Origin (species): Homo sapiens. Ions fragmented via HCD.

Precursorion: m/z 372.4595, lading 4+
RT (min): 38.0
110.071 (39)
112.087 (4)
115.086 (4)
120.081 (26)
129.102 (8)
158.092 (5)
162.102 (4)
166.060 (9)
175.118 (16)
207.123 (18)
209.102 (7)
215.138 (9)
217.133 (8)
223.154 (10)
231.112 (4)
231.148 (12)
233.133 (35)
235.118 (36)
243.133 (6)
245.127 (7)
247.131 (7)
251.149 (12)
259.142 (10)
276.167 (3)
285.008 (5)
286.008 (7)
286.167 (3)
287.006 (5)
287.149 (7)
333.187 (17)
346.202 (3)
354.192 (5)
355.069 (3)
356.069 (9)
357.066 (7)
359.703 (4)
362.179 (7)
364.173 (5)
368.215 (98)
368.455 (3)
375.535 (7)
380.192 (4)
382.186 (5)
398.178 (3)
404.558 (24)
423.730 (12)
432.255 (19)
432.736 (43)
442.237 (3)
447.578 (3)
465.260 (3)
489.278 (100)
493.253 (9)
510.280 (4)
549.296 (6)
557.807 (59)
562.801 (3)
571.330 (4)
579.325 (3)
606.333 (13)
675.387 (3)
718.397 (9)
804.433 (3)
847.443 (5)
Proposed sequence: KFPHLEFRSIRG (confident, 99%)
Chemical formula: C69H107N21O16
Precursor error: -7.8 ppm
Explained intensity: 75%
Taxon: Homo sapiens
Observed mass: 1485.809 Da
Peak identities: 110.071: immonium H; 112.087: immonium R-NH3; 120.081: immonium F; 207.123: internal-PH-CO; 215.138: internal-LE-CO; 217.133: internal-FP-CO; 223.154: internal-HL-CO; 235.118: internal-PH; 243.133: internal-LE; 245.127: internal-FP; 247.131: b4-NH3++; 251.149: internal-HL; 259.142: b2-NH3; 276.167: b2; 286.167: y5-NH3++; 359.703: y6-NH3++; 362.179: internal-HLE-H2O; 368.215: y6++; 380.192: internal-HLE; 382.186: internal-FPH; 404.558: y10+++; 423.730: y7-H2O++; 432.255: y4; 432.736: y7++; 489.278: y8++; 493.253: b4-NH3; 510.280: b4; 549.296: y9-NH3++; 557.807: y9++; 562.801: b9-H2O++; 571.330: y5-NH3; 606.333: y10++; 718.397: y6-NH3; 847.443: y7-NH3